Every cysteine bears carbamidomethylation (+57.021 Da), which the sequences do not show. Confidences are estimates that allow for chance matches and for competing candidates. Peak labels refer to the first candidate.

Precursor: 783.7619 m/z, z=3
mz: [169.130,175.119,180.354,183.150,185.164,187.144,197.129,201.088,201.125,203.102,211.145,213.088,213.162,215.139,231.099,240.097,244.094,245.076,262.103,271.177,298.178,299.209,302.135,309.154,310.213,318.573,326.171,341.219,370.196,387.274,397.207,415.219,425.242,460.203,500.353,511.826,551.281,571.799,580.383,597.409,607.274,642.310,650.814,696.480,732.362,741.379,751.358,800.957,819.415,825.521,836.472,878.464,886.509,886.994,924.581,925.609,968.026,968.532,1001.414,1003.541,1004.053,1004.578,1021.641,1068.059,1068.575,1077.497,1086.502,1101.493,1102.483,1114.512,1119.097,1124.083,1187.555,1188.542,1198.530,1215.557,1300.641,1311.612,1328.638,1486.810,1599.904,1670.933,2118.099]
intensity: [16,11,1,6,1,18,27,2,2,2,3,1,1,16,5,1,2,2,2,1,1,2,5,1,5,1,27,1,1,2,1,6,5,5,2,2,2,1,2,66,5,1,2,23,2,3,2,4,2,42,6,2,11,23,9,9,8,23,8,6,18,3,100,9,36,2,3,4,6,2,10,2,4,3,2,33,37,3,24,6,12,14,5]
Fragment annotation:
175.12	y1 +R
387.27	y3 +VI
500.35	y4 +I
597.41	y5 +P
299.21	y5(2+)
696.48	y6 +V
825.52	y7 +E
924.58	y8 +V
1021.64	y9 +P
1486.81	y13
1599.90	y14 +L
1670.93	y15 +A
886.51	y16(2+) +T
968.03	y17(2+) +Y
1003.54	y18(2+) +A
1068.06	y19(2+) +E
215.14	b2 +LT
415.22	b4 +EA
1101.49	b10
1215.56	b11 +N
1328.64	b12 +L
271.18	y2-NH3
580.38	y5-NH3
2118.10	y19-NH3
197.13	b2-H2O
326.17	b3-H2O
397.21	b4-H2O
732.36	b7-H2O
1198.53	b11-NH3
1311.61	b12-NH3
187.14	a2
1187.56	a11
1300.64	a12
183.15	int(LP-CO)
185.16	int(IV-CO)
201.09	int(EA)
201.13	int(LS)
203.10	int(TE-CO)
211.15	int(LP)
213.09	int(TE-H2O)
213.16	int(IV)
231.10	int(TE)
302.14	int(TEA)
310.21	int(LPV)
425.24	int(PVEV)
Peptide candidates: {"LTEAYTALSENLPVEVPIVIR plus a sodium ion in place of a proton (+21.982 Da), site not determined": "90%"}
Protein's organism: Sordaria macrospora | Observed mass: 2348.264 Da

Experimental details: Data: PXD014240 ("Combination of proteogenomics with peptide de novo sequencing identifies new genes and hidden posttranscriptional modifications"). Sample organism: Sordaria macrospora. Experimental condition: strain: R19027 (wild type); genotype: wild type; genome: PRJNA391581; material: mycelium; time: 7 days; medium: BMM liquid medium; method: trypsin digestion, pH 8. Proteins were cut into peptides with trypsin.